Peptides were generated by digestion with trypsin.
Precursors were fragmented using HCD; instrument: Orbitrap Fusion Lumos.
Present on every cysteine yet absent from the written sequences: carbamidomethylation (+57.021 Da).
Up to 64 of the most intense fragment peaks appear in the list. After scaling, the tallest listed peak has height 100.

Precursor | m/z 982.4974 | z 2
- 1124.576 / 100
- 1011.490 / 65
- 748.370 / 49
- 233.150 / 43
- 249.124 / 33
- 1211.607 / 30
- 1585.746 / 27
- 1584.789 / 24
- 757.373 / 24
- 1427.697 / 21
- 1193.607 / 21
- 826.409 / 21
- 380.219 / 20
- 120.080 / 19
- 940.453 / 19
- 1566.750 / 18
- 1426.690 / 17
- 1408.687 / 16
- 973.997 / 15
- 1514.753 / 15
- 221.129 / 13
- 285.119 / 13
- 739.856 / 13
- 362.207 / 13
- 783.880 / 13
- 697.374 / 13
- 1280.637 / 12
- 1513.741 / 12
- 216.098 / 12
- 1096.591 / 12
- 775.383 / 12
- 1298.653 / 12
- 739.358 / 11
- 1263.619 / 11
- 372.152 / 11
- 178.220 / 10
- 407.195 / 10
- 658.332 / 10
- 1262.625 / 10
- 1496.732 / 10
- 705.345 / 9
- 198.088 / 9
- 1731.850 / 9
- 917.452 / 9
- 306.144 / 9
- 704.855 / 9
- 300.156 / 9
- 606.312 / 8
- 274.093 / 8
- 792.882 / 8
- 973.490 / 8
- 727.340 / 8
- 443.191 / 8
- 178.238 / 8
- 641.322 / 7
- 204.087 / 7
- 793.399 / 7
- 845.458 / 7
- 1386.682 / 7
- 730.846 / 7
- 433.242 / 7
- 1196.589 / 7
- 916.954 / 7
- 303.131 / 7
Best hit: ADIFLHENALSSQSAFTL (confidence 99%)
Mods: none
Precursor error: +5.9 ppm
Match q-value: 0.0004
Measured neutral mass: 1962.980 Da
Interpreted peaks: {"F immonium": 120.080, "SQ-H2O internal": 198.088, "SQ internal": 216.098, "FT-CO internal": 221.129, "y2": 233.150, "FT internal": 249.124, "SSQ-H2O internal": 285.119, "b3": 300.156, "SSQ internal": 303.131, "SAF internal": 306.144, "y3-H2O": 362.207, "y3": 380.219, "SAFT internal": 407.195, "y4-H2O": 433.242, "b11++": 606.312, "b12-NH3++": 641.322, "b6": 697.374, "b13-H2O++": 704.855, "b13-NH3++": 705.345, "b14-H2O++": 748.370, "b14++": 757.373, "b15-H2O++": 783.880, "b15++": 792.882, "b7": 826.409, "b17++": 916.954, "b17++ M+1": 917.452, "b8": 940.453, "prec-H2O++": 973.490, "prec-NH3++": 973.997, "b9": 1011.490, "b10": 1124.576, "b11-H2O": 1193.607, "b11": 1211.607, "b12-H2O": 1280.637, "b12": 1298.653, "y13-H2O": 1386.682, "b13-H2O": 1408.687, "b13": 1426.690, "b13 M+1": 1427.697, "b14": 1513.741, "b14 M+1": 1514.753, "b15-H2O": 1566.750, "b15": 1584.789, "b16": 1731.850}